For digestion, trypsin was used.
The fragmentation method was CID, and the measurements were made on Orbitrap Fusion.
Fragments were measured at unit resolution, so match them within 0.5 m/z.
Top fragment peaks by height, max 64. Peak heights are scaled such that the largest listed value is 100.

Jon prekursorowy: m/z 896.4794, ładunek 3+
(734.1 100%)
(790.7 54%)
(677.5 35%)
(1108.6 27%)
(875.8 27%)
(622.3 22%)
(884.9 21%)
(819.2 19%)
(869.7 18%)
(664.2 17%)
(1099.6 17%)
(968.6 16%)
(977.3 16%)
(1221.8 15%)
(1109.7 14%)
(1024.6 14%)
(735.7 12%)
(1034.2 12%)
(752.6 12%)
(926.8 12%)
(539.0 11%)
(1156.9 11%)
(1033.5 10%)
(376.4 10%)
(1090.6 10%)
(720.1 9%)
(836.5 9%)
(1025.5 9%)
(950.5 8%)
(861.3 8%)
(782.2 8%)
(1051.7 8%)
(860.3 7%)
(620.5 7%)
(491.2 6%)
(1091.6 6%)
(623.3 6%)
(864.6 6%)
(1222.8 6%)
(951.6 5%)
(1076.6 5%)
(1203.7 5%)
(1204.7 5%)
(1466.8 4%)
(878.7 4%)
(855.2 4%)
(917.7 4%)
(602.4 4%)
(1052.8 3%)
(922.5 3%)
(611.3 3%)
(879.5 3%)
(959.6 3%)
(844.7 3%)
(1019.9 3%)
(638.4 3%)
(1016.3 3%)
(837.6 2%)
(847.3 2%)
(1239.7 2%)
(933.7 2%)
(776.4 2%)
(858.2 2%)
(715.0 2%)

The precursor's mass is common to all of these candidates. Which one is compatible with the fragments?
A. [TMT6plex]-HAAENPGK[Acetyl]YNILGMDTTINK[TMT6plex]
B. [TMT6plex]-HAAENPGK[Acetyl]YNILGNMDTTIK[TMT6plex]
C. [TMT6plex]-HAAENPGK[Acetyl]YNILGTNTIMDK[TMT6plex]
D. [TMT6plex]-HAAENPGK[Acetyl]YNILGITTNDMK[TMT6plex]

Option C. The b and y ions that match come to 21 for A, 21 for B, 28 for C and 24 for D.

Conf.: 0.99
Peak labels: y1 376.4, b8^2 539.0, y3 622.3, y3 isotope 623.3, b4 638.4, b10^2 677.5, b11^2 734.1, y4 735.7, b5 752.6, b12^2 790.7, b13^2 819.2, y5 836.5, y5 isotope 837.6, b14^2 869.7, b15-H2O^2 917.7, b15^2 926.8, y6 950.5, y6 isotope 951.6, b16^2 977.3, b17-H2O^2 1024.6, b17^2 or y7-H2O 1033.5, y7 1051.7, y7 isotope 1052.8, b8 1076.6, y8 1108.6, y8 isotope 1109.7, b19^2 1156.9, y9-H2O 1203.7, y9 1221.8, b9 1239.7, b11 1466.8